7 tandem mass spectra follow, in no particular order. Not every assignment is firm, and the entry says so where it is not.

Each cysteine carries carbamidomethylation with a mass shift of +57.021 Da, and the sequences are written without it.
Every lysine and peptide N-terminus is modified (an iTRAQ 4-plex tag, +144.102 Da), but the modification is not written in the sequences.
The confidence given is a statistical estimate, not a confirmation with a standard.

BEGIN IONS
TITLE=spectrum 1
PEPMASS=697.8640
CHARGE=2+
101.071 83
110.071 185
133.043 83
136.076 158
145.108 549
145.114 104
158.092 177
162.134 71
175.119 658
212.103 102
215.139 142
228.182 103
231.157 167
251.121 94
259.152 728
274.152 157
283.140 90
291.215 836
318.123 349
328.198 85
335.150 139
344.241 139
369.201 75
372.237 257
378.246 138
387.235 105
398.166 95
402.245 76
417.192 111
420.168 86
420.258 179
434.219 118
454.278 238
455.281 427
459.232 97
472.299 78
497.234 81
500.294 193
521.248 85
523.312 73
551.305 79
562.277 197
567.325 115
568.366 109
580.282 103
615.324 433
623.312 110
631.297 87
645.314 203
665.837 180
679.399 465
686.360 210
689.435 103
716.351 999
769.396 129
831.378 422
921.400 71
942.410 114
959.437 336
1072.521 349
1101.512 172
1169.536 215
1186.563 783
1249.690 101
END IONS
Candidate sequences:
- GAGESCPTLSK, 70%
- something else, 30%
Labelled peaks:
m/z 291.215: y1 +K
m/z 378.246: y2 +S
m/z 689.435: y5 +PTL
m/z 459.232: b4
m/z 133.043: C(cam) immonium
m/z 145.108: intact tag

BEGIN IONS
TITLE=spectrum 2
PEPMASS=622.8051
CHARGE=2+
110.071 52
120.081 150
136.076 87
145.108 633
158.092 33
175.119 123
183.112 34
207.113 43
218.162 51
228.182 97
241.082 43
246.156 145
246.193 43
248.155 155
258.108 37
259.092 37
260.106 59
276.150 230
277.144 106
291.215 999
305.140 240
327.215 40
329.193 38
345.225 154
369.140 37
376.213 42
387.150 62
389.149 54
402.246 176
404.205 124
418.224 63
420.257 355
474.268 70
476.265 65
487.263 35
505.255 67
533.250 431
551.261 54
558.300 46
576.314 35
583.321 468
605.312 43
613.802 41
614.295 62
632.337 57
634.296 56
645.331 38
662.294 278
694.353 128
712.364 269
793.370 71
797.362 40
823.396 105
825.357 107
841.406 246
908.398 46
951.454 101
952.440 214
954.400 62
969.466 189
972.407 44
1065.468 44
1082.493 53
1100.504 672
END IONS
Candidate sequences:
- MQEEYEK, 99%
Labelled peaks:
m/z 291.215: y1 +K
m/z 420.257: y2 +E
m/z 583.321: y3 +Y
m/z 712.364: y4 +E
m/z 841.406: y5 +E
m/z 969.466: y6 +Q
m/z 276.150: b1 +M
m/z 404.205: b2 +Q
m/z 533.250: b3 +E
m/z 662.294: b4 +E
m/z 825.357: b5 +Y
m/z 954.400: b6 +E
m/z 402.246: y2-H2O
m/z 694.353: y4-H2O
m/z 823.396: y5-H2O
m/z 951.454: y6-H2O
m/z 952.440: y6-NH3
m/z 248.155: a1
m/z 376.213: a2
m/z 505.255: a3
m/z 634.296: a4
m/z 797.362: a5
m/z 613.802: precursor-H2O^2+
m/z 614.295: precursor-NH3^2+
m/z 241.082: int EE-H2O
m/z 258.108: int QE
m/z 259.092: int EE
m/z 369.140: int QEE-H2O
m/z 387.150: int QEE
m/z 136.076: Y immonium
m/z 145.108: intact tag

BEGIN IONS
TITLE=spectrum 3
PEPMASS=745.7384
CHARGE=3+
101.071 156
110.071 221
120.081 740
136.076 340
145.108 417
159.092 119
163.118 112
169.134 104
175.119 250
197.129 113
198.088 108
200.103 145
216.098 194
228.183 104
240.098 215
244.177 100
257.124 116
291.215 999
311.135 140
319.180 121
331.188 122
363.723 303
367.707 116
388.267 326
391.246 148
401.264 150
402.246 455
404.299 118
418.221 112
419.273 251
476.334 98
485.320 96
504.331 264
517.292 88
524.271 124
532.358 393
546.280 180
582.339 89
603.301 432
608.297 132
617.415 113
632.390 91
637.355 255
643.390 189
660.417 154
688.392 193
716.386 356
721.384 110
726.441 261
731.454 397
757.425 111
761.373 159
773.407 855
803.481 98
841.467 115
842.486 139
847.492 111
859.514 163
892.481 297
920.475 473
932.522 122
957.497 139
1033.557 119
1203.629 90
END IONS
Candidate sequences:
- WSQGLGFLSQQQAQLQK, 99%
Labelled peaks:
m/z 291.215: y1 +K
m/z 419.273: y2 +Q
m/z 532.358: y3 +L
m/z 660.417: y4 +Q
m/z 731.454: y5 +A
m/z 859.514: y6 +Q
m/z 331.188: b1 +W
m/z 418.221: b2 +S
m/z 546.280: b3 +Q
m/z 603.301: b4 +G
m/z 716.386: b5 +L
m/z 773.407: b6 +G
m/z 920.475: b7 +F
m/z 1033.557: b8 +L
m/z 401.264: y2-H2O
m/z 402.246: y2-NH3
m/z 643.390: y4-NH3
m/z 842.486: y6-NH3
m/z 688.392: a5
m/z 892.481: a7
m/z 198.088: int SQ-H2O
m/z 200.103: int QA
m/z 216.098: int SQ
m/z 257.124: int QQ
m/z 101.071: Q immonium
m/z 120.081: F immonium
m/z 159.092: W immonium
m/z 145.108: intact tag

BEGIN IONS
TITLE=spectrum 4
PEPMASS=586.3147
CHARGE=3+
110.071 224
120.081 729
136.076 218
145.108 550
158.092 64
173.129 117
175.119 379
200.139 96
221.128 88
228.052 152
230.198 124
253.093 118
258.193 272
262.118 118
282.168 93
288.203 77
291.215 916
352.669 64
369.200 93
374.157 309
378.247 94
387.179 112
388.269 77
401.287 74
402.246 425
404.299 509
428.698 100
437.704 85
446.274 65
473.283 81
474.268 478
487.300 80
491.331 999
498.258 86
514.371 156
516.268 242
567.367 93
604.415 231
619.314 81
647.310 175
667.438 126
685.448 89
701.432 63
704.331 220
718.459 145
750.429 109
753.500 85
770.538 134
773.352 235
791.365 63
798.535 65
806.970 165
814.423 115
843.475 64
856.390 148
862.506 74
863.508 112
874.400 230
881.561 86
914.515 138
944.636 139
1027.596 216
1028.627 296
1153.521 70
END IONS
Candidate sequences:
- HSFMGSTFNISLK, 99%
Labelled peaks:
m/z 291.215: y1 +K
m/z 404.299: y2 +L
m/z 491.331: y3 +S
m/z 604.415: y4 +I
m/z 718.459: y5 +N
m/z 282.168: b1 +H
m/z 369.200: b2 +S
m/z 516.268: b3 +F
m/z 647.310: b4 +M
m/z 704.331: b5 +G
m/z 352.669: b5^2+
m/z 791.365: b6 +S
m/z 1153.521: b9 +TFN
m/z 701.432: y5-NH3
m/z 498.258: b3-H2O
m/z 773.352: b6-H2O
m/z 387.179: b6-H2O^2+
m/z 874.400: b7-H2O
m/z 437.704: b7-H2O^2+
m/z 619.314: a4
m/z 262.118: int FN
m/z 110.071: H immonium
m/z 120.081: F immonium
m/z 145.108: intact tag

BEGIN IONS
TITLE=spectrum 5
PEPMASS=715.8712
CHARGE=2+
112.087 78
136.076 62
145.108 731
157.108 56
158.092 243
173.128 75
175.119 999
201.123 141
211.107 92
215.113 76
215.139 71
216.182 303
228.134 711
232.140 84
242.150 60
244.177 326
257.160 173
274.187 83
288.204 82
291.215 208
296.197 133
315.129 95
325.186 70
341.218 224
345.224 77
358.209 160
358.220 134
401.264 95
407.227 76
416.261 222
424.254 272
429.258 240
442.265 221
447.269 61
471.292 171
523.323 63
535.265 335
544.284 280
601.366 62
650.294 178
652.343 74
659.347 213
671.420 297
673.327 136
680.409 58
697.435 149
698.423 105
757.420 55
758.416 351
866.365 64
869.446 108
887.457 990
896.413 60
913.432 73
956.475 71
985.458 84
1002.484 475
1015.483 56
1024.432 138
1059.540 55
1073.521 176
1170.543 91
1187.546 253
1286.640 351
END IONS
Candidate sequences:
- VNADEVGGEALGR, 99%
Labelled peaks:
m/z 175.119: y1 +R
m/z 232.140: y2 +G
m/z 345.224: y3 +L
m/z 416.261: y4 +A
m/z 659.347: y7 +GGE
m/z 758.416: y8 +V
m/z 887.457: y9 +E
m/z 1002.484: y10 +D
m/z 1073.521: y11 +A
m/z 244.177: b1 +V
m/z 358.220: b2 +N
m/z 429.258: b3 +A
m/z 544.284: b4 +D
m/z 673.327: b5 +E
m/z 1015.483: b9
m/z 157.108: y1-H2O
m/z 158.092: y1-NH3
m/z 215.113: y2-NH3
m/z 869.446: y9-H2O
m/z 985.458: y10-NH3
m/z 1170.543: y12-NH3
m/z 216.182: a1
m/z 401.264: a3
m/z 242.150: int ALG
m/z 315.129: int GGEA
m/z 112.087: R-NH3 immonium
m/z 145.108: intact tag

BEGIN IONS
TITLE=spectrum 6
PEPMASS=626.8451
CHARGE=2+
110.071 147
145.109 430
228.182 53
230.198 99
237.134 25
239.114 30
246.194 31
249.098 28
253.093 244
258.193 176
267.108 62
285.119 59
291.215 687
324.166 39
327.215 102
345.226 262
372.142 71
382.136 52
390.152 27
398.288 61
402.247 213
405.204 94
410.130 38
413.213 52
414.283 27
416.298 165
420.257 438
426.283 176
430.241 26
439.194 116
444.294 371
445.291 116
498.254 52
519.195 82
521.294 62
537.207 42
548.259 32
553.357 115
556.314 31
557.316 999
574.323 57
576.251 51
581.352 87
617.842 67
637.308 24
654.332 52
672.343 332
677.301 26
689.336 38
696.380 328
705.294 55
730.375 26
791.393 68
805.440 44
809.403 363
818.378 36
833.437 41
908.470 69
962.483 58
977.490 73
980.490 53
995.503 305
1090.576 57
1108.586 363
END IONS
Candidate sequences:
- ISVHDHEK, 99%
Labelled peaks:
m/z 291.215: y1 +K
m/z 420.257: y2 +E
m/z 557.316: y3 +H
m/z 672.343: y4 +D
m/z 809.403: y5 +H
m/z 405.204: y5^2+
m/z 908.470: y6 +V
m/z 995.503: y7 +S
m/z 498.254: y7^2+
m/z 258.193: b1 +I
m/z 345.226: b2 +S
m/z 444.294: b3 +V
m/z 581.352: b4 +H
m/z 696.380: b5 +D
m/z 833.437: b6 +H
m/z 962.483: b7 +E
m/z 402.247: y2-H2O
m/z 654.332: y4-H2O
m/z 791.393: y5-H2O
m/z 977.490: y7-H2O
m/z 327.215: b2-H2O
m/z 426.283: b3-H2O
m/z 230.198: a1
m/z 416.298: a3
m/z 553.357: a4
m/z 805.440: a6
m/z 617.842: precursor-H2O^2+
m/z 237.134: int VH
m/z 239.114: int HE-CO
m/z 249.098: int HE-H2O
m/z 253.093: int HD
m/z 267.108: int HE
m/z 324.166: int SVH
m/z 382.136: int DHE
m/z 390.152: int HDH
m/z 439.194: int SVHD
m/z 519.195: int HDHE
m/z 110.071: H immonium
m/z 145.109: intact tag

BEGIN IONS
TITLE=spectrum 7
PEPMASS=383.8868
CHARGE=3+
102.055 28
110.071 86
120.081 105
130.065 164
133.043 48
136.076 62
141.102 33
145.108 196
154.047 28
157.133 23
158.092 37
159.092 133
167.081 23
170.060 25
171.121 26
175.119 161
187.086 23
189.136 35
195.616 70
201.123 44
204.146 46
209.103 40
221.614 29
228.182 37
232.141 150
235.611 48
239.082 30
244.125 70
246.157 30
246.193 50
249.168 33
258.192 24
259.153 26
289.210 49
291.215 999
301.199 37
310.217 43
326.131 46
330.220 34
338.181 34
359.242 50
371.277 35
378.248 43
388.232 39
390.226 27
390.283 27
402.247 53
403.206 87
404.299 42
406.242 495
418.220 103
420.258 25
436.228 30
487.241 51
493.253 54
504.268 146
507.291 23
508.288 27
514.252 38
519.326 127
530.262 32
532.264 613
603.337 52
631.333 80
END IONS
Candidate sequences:
- SWNVIDK, 98%
Labelled peaks:
m/z 291.215: y1 +K
m/z 406.242: y2 +D
m/z 519.326: y3 +I
m/z 232.141: b1 +S
m/z 418.220: b2 +W
m/z 532.264: b3 +N
m/z 631.333: b4 +V
m/z 388.232: y2-H2O
m/z 514.252: b3-H2O
m/z 204.146: a1
m/z 390.226: a2
m/z 504.268: a3
m/z 603.337: a4
m/z 159.092: W immonium
m/z 145.108: intact tag

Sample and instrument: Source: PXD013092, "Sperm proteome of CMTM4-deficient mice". Taxonomy: Mus musculus. The sample: material: sperm; itraq mix: Cmtm4 knockout and wild type. The protease here was trypsin. The mass spectrometer was Q Exactive.